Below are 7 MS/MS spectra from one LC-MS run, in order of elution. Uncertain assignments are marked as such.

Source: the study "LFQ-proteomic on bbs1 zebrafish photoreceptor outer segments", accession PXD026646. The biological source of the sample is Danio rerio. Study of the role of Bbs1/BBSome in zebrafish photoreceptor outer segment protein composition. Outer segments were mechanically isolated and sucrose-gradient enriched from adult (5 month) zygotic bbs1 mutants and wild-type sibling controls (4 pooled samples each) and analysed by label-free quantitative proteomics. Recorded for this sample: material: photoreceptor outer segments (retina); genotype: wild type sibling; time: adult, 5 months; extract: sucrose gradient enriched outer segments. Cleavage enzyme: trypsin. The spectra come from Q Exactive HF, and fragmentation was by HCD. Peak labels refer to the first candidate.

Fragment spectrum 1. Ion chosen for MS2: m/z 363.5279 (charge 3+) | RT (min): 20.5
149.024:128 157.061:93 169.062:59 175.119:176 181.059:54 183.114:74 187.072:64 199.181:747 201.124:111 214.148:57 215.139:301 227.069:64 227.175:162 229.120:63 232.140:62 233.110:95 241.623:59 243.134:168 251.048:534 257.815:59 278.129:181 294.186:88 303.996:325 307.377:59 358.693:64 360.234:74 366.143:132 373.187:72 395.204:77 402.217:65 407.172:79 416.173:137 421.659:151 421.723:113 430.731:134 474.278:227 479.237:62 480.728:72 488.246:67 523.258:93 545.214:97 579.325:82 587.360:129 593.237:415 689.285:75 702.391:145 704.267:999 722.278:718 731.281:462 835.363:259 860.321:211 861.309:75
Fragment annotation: y3 at 360.234; y4 at 474.278; y5 at 587.360; y5(2+) at 294.186; y6 at 702.391; y7(2+) at 402.217; y8(2+) at 430.731; y9(2+) at 488.246; b2 at 229.120; y8-H2O(2+) at 421.723; y9-H2O(2+) at 479.237; a2 at 201.124
Matches:
#1 LDGTDINGRK (confidence 0.65)
#2 LDGTDLNGRK (confidence 0.25)
Mass alone cannot separate the I and L versions.

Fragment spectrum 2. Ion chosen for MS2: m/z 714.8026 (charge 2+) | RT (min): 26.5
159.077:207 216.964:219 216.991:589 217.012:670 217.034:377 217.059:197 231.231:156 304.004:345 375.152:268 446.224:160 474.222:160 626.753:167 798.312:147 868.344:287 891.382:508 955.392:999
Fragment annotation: y8 at 955.392; b2 at 159.077; b4 at 375.152; b5 at 474.222; a5 at 446.224
Matches:
#1 GTTDVSADMQEM(ox)K (confidence 0.50)
#2 GTTDVSADM(ox)QEMK (confidence 0.40)
These differ only in where the modification sits.
From protein: Solute carrier family 2 member 1b (slc2a1b, F1R0Q1) | Species: Danio rerio

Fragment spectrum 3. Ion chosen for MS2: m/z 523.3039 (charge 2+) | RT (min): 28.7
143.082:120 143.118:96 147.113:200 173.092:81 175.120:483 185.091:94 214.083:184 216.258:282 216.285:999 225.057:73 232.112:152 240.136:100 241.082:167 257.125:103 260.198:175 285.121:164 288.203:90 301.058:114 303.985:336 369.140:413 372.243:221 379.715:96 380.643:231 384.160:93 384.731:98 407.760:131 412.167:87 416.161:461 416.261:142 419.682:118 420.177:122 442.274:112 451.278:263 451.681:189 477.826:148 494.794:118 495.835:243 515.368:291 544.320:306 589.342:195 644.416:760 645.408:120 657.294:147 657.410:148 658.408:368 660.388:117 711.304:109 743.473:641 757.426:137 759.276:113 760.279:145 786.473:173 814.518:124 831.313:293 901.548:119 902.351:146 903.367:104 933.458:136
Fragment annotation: y1 at 175.120; y4 at 515.368; y5 at 644.416; y6 at 743.473; y6(2+) at 372.243; y7 at 814.518; y7(2+) at 407.760; y8 at 901.548; y8(2+) at 451.278; y9(2+) at 494.794; y8-H2O(2+) at 442.274; b3-H2O at 214.083; b4-H2O at 285.121
Matches:
#1 GSSAVEVLKR (confidence 0.99)
Elemental formula: C44H80N14O15 | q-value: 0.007 | From protein: Solute carrier family 25 member 3 (slc25a3a, Q6PC47) | Species: Danio rerio

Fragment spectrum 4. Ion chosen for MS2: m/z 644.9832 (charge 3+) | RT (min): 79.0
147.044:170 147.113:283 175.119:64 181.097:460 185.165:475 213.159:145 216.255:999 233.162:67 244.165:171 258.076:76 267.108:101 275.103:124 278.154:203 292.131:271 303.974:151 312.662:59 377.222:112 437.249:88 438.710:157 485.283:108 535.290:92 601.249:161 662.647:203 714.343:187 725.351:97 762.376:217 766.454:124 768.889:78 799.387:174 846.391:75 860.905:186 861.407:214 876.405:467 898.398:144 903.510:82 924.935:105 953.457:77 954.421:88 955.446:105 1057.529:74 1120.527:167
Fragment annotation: y1 at 147.113; y2 at 244.165; y4 at 535.290; y7 at 876.405; y7(2+) at 438.710; y9 at 1120.527; y14(2+) at 860.905; b2 at 213.159; b6 at 714.343; b9 at 1057.529; a2 at 185.165; y14(2+)+i at 861.407
Matches:
#1 VLGFC(cam)HVLMPEDQYPK (confidence 0.90)
Elemental formula: C88H133N21O24S2 | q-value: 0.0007 | From protein: Sodium/potassium-transporting ATPase subunit alpha (atp1a3b, Q4KMK4) | Species: Danio rerio

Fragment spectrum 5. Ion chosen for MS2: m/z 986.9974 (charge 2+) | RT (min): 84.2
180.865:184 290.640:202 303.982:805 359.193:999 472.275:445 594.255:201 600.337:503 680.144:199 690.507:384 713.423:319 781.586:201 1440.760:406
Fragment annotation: y3 at 359.193; y4 at 472.275; y5 at 600.337; y6 at 713.423; y12 at 1440.760
Matches:
#1 SQGM(ox)LDEQELLIQLPDK (confidence 0.90)
Elemental formula: C84H141N21O31S | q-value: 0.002 | From protein: Uncharacterized protein cngb1a isoform X1 (cngb1a, A0A8M3AS70) | Species: Danio rerio

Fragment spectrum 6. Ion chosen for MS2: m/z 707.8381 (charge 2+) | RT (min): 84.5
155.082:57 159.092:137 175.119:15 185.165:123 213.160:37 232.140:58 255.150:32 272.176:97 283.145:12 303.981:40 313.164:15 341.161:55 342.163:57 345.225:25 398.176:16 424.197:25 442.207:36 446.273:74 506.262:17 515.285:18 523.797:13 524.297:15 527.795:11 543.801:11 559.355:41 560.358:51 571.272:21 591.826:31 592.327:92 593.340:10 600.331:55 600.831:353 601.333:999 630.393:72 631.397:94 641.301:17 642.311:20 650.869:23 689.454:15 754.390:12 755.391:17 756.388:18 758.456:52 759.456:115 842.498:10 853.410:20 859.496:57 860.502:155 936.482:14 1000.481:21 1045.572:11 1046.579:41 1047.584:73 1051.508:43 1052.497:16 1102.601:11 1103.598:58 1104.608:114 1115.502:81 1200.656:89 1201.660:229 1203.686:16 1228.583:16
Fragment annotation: y1 at 175.119; y4 at 506.262; y7 at 853.410; y8 at 1000.481; y9 at 1115.502; y10 at 1228.583; y5-H2O at 601.333; y8-CH4SO at 936.482; y9-CH4SO at 1051.508; a2 at 272.176; imm. W at 159.092
Matches:
#1 WIDFM(ox)SLETTR (confidence 0.99)
Elemental formula: C63H95N15O20S | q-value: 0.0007 | From protein: Rod cGMP-specific 3',5'-cyclic phosphodiesterase subunit beta isoform X1 (pde6b, A0AC58IAR7) | Species: Danio rerio
Probable co-eluting peptide: LVPGWTQAITIGR (2+, m/z 706.41): b2 at 213.160; y2 at 232.140; y3 at 345.225; y4 at 446.273; y5 at 559.355; y6 at 630.393; y7 at 758.456; y8 at 859.496; y10 at 1102.601

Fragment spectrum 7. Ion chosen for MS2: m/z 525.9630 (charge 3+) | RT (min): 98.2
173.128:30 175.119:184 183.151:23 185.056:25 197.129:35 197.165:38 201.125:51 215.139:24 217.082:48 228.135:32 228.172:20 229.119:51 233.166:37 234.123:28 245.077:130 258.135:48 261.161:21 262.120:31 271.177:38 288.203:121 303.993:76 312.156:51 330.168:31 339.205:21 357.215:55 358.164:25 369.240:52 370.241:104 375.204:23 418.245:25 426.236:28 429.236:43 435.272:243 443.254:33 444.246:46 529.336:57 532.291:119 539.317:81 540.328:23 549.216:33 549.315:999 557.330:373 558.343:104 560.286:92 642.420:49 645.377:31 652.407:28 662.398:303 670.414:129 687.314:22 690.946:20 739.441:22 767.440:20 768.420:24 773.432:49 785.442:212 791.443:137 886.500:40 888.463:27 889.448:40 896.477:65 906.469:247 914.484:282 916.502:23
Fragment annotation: y1 at 175.119; y2 at 288.203; y3 at 435.272; y4 at 549.315; y5 at 662.398; y6 at 791.443; y7 at 906.469; b2 at 228.172; b3 at 357.215; b4 at 444.246; b5 at 557.330; b6 at 670.414; b7 at 785.442; b8 at 914.484; y2-NH3 at 271.177; y3-NH3 at 418.245; y4-NH3 at 532.291; y5-NH3 at 645.377; y6-H2O at 773.432; y7-H2O at 888.463; y7-NH3 at 889.448; b3-H2O at 339.205; b4-H2O at 426.236; b5-H2O at 539.317; b6-H2O at 652.407; b7-NH3 at 768.420; b8-H2O at 896.477; a5 at 529.336; a6 at 642.420; internal SL-CO at 173.128; internal SL at 201.125; internal ES at 217.082; internal IN at 228.135; internal VE at 229.119; internal FL-CO at 233.166; internal NF-CO at 234.123; internal DE at 245.077; internal FL at 261.161; internal NF at 262.120; internal ESL-H2O at 312.156; internal ESL at 330.168; internal LDE at 358.164; internal INF at 375.204; internal VESL at 429.236; internal ESLL at 443.254
Matches:
#1 KVESLLDEINFLR (confidence 0.99)
Elemental formula: C71H118N18O22 | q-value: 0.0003